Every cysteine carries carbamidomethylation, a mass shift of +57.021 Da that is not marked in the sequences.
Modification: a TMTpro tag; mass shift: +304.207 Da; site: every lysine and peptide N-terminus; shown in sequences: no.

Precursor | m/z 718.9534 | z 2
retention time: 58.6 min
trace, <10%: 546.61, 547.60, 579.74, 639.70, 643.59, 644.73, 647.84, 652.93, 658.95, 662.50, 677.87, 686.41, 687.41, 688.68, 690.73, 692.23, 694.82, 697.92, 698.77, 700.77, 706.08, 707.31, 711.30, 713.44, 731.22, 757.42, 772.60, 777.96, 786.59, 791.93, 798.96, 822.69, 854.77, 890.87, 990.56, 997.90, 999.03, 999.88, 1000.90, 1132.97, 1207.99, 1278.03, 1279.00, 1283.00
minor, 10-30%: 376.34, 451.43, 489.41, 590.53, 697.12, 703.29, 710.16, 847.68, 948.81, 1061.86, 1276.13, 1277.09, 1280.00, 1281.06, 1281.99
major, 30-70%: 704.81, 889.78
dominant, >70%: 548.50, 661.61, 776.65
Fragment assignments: 451.43 is y(1) +K, 548.50 is y(2) +P, 776.65 is y(4) +DL, 847.68 is y(5) +A, 948.81 is y(6) +T, 1061.86 is y(7) +L, 376.34 is b(1) +A, 489.41 is b(2) +L, 590.53 is b(3) +T, 889.78 is b(6) +ADL, 643.59 is b(4)-H2O or y(3)-H2O, 661.61 is y(3) or b(4), 710.16 is precursor-H2O(2+), 890.87 is b(6) isotope
Peptide: ALTADLPK (prob. 99%)
Elemental formula: C53[13C]14H115N11[15N]4O18 | Theoretical neutral mass: 1435.8896 Da | Precursor mass error: +1.9 ppm | Share of listed intensity explained: 52% | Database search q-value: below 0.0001 | Species: Homo sapiens | Observed mass: 1435.892 Da | Residues the ladder does not order: D5-L6

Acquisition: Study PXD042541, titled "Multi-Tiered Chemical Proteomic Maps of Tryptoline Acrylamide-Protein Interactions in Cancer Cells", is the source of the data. Sample: Homo sapiens. Sample conditions: strain: Ramos; material: cells. Proteolytic enzyme: trypsin. Acquired with CID fragmentation. Fragment m/z values are accurate only to about 0.5.